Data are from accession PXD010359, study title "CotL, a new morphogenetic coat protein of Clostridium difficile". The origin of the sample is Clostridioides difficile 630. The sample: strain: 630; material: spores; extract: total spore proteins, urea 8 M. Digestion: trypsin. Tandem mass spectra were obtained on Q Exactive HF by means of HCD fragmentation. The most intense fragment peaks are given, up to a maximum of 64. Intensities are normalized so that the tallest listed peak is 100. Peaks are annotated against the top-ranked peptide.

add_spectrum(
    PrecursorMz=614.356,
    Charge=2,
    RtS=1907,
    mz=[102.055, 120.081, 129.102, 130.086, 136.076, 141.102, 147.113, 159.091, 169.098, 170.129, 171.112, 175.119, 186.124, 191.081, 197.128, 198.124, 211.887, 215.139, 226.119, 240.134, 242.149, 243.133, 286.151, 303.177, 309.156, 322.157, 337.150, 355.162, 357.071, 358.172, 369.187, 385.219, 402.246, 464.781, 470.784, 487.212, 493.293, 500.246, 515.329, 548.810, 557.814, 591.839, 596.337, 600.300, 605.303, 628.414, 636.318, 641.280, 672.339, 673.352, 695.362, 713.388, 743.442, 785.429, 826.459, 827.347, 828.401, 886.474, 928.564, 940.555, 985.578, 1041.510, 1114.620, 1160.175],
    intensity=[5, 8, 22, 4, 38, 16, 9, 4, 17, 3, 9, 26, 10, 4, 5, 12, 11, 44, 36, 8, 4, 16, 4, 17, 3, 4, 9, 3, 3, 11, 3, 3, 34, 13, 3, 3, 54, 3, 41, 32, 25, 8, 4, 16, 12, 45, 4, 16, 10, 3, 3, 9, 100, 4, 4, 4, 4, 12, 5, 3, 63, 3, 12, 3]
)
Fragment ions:
- 743.442: y6+
- 985.578: y8+
- 493.293: y8++
- 628.414: y5+
- 215.139: a2+
- 515.329: y4+
- 402.246: y3+
- 548.810: y9-H2O++
- 175.119: y1+
- 557.814: y9++
- 303.177: y2+
- 243.133: b2+
- 600.300: b5+
- 464.781: y7++
- 1114.620: y9+
- 358.172: GK(cam)D internal
- 713.388: b6+
- 928.564: y7+
- 102.055: E immonium
- 286.151: y2-NH3+
- 826.459: b7+
- 487.212: EGK(cam)D internal
- 385.219: y3-NH3+
Match: IEGK(cam)DIIVQR (0.90)
Elemental formula: C53H94N16O17
Theoretical neutral mass: 1226.6983 Da
Bonds covered: 9 of 9
Organism: Clostridioides difficile
Observed mass: 1226.697 Da
Order not fixed by the main ion series: none